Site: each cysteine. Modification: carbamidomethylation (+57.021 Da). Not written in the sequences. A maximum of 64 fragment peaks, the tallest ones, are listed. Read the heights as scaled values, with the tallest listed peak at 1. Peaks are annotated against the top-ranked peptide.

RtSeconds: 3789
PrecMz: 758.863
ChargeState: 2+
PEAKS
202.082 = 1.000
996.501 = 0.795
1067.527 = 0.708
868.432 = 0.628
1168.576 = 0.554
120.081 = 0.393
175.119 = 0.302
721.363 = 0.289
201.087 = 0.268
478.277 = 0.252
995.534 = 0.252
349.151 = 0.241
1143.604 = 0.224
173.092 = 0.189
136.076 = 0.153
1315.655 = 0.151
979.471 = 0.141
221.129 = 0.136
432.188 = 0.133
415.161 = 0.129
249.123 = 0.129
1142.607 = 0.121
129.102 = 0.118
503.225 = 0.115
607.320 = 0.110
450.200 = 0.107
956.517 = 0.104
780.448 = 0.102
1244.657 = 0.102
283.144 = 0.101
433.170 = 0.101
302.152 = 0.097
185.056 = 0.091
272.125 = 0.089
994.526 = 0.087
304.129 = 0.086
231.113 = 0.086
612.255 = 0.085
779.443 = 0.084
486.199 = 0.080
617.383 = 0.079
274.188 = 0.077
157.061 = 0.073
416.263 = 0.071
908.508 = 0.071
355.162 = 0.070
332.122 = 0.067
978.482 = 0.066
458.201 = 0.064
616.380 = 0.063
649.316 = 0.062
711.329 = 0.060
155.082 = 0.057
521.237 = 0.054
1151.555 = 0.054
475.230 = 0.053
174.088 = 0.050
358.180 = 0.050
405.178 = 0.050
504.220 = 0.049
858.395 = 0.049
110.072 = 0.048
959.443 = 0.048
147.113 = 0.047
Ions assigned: [(120.081, "immonium F"), (155.082, "TA-H2O internal"), (173.092, "TA internal"), (174.088, "a2"), (175.119, "y1"), (185.056, "b2-NH3"), (202.082, "b2"), (221.129, "FT-CO internal"), (231.113, "FT-H2O internal"), (249.123, "FT internal"), (274.188, "y2"), (332.122, "b3-NH3"), (349.151, "b3"), (432.188, "b4-H2O"), (433.170, "b4-NH3"), (450.200, "b4"), (478.277, "y4"), (503.225, "b5-H2O"), (521.237, "b5"), (607.320, "y5"), (649.316, "y11-H2O^2"), (721.363, "y6"), (868.432, "y7"), (978.482, "y8-H2O"), (979.471, "y8-NH3"), (1067.527, "y9"), (1151.555, "y10-NH3"), (1168.576, "y10"), (1315.655, "y11")]
Best hit: SNFTAQFNEGFVR
Confidence in the match: near certain, 99%
Calculated monoisotopic mass: 1515.7106 Da
Backbone bonds with an ion: 10 of 12
From protein: 60S ribosomal protein L7a (Esi_0043_0040, D8LN40)
Residues: 212-224
Measured neutral mass: 1515.711 Da
Residues the ladder does not order: S1-N2, G10-F11
Probably co-isolated: AEATFSQYSIQLR (2+), giving b2 201.087, b3 272.125, y3 416.263, y5 616.380, y6 779.443, y8 994.526

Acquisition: The sample material stems from Ectocarpus siliculosus. The sample: strain: Ec32; material: histones from isolated nuclei; extract: acid-extracted histones, SDS-PAGE gel band, protease digest. Protein cleavage by trypsin. How were the spectra acquired? On Q Exactive HF-X, using HCD.